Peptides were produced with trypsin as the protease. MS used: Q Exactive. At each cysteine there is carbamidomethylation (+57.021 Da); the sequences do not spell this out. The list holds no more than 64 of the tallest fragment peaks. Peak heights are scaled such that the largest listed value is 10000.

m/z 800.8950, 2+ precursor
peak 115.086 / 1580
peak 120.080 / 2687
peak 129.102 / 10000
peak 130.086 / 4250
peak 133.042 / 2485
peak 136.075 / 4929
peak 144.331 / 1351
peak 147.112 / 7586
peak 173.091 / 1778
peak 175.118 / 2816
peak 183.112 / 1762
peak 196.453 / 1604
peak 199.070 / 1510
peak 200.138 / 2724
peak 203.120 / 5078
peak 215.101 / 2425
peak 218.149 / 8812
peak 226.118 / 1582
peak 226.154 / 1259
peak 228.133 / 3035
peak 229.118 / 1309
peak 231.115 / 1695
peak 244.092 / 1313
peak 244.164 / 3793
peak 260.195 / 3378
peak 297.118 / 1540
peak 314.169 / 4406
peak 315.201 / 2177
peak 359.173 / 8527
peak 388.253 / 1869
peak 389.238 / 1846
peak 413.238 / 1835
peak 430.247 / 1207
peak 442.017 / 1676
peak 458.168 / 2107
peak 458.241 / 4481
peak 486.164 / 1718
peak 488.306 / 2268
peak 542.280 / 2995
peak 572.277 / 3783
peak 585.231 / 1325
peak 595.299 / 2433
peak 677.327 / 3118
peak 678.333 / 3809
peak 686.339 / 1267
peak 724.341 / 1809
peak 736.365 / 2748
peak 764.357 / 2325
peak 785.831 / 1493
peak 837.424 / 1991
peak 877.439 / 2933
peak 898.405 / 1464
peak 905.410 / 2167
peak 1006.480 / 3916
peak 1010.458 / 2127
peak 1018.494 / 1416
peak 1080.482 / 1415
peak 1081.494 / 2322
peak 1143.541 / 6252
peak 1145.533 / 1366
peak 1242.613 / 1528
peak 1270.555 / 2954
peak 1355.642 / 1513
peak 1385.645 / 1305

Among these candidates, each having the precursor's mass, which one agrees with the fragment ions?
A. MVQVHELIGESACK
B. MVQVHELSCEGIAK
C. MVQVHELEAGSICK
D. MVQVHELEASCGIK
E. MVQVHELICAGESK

B - MVQVHELSCEGIAK. Matches (b and y ions) = 13 for A, 17 for B, 13 for C, 14 for D and 13 for E.

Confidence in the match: very strong
Annotation: 147.112 [y1] | 218.149 [y2] | 388.253 [y4] | 677.327 [y6] | 764.357 [y7] | 877.439 [y8] | 1006.480 [y9] | 1143.541 [y10] | 572.277 [y10^2] | 1242.613 [y11] | 231.115 [b2] | 359.173 [b3] | 458.241 [b4] | 595.299 [b5] | 724.341 [b6] | 837.424 [b7] | 1270.555 [b11] | 129.102 [y1-H2O] | 130.086 [y1-NH3] | 200.138 [y2-H2O] | 203.120 [a2] | 430.247 [a4] | 228.133 [int(VQ)] | 133.042 [C(cam) immonium]